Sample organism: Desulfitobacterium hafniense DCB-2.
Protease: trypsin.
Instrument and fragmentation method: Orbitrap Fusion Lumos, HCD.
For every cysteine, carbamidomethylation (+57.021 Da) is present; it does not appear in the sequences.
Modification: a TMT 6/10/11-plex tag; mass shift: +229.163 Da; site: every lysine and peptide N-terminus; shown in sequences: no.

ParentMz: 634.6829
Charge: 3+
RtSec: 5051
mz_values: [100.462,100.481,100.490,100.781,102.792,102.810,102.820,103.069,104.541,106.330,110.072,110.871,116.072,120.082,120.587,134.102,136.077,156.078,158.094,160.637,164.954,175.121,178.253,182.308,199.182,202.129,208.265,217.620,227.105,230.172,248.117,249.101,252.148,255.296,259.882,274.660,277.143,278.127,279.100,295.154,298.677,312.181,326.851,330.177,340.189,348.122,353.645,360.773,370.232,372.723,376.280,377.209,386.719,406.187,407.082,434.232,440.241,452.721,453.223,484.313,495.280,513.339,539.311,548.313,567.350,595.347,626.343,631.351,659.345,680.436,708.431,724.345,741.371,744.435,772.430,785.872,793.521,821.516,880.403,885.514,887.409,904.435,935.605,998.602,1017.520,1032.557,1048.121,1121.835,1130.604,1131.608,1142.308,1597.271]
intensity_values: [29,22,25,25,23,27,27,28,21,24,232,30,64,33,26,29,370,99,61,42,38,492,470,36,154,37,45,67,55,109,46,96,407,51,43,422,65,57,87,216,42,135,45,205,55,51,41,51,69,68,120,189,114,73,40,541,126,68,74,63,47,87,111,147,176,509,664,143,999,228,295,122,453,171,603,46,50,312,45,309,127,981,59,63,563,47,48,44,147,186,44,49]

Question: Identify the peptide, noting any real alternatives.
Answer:
1) M[Oxidation]GPQILIYDSVQHR: confident

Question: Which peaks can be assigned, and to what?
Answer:
m/z 659.345: b4
m/z 904.435: y7
m/z 626.343: y5
m/z 772.430: b5
m/z 1017.520: y8
m/z 434.232: b2
m/z 595.347: b4-CH4SO
m/z 175.121: y1
m/z 741.371: y6
m/z 136.077: Imm-Y
m/z 821.516: b6-CH4SO
m/z 885.514: b6
m/z 708.431: b5-CH4SO
m/z 110.072: Imm-H
m/z 295.154: y2-NH3
m/z 377.209: b1
m/z 1131.608: y9 iso1
m/z 744.435: a5
m/z 1130.604: y9
m/z 631.351: a4
m/z 312.181: y2
m/z 887.409: y7-NH3
m/z 440.241: y3
m/z 724.345: y6-NH3
m/z 539.311: y4
m/z 230.172: whole tag
m/z 279.100: internal-YD
m/z 453.223: y7++ iso1
m/z 370.232: b2-CH4SO
m/z 452.721: y7++
m/z 998.602: b7
m/z 158.094: y1-NH3

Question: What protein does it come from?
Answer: tRNA 2-selenouridine synthase (Dhaf_3130, B8G092), residues 234 to 247.

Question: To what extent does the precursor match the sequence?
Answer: Theoretical m/z 634.6750; mass error +12.4 ppm.